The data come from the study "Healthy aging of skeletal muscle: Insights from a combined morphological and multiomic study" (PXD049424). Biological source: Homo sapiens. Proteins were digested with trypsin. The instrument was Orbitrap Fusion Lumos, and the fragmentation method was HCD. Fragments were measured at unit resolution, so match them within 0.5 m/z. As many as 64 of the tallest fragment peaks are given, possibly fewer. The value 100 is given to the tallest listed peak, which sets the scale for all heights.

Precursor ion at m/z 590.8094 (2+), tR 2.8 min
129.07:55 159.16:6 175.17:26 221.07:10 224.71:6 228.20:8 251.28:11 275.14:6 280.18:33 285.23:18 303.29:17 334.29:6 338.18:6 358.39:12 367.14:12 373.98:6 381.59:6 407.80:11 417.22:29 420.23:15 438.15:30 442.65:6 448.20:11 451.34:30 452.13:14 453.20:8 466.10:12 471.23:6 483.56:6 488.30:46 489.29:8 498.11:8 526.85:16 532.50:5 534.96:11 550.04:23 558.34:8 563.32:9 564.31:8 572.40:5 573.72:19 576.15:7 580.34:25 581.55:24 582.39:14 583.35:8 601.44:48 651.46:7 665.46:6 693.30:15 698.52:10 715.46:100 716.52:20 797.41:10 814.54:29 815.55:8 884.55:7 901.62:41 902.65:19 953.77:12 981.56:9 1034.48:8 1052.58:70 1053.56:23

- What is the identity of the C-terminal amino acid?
  It is arginine (R).

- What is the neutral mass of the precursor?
  With 1.00728 as the proton mass, (m/z − 1.00728) × 2 = 1179.604 Da.

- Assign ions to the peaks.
  175.17: y1+ +R; 303.29: y2+ +K; 417.22: y3+ +N; 488.30: y4+ +A; 601.44: y5+ +L; 715.46: y6+ +N; 358.39: y6++; 814.54: y7+ +V; 407.80: y7++; 901.62: y8+ +S; 451.34: y8++; 1052.58: y9+ +C[Trioxidation]; 526.85: y9++; 280.18: b2+ +KC[Trioxidation]; 367.14: b3+ +S; 580.34: b5+ +VN; 693.30: b6+ +L; 285.23: y2-H2O+; 471.23: y4-NH3+; 884.55: y8-NH3+; 1034.48: y9-H2O+; 448.20: b4-H2O+; 563.32: b5-NH3+; 665.46: a6+; 489.29: y4+ isotope; 716.52: y6+ isotope; 815.55: y7+ isotope; 902.65: y8+ isotope; 1053.56: y9+ isotope

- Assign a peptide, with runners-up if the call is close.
  KC[Trioxidation]SVNLANKR 90%

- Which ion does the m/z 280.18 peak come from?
  That's b2+ at m/z 280.18, in other words the first 2 residues (KC), charge 1+.

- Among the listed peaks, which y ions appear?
  y1, y2, y3, y4, y5, y6, y7, y8 and y9.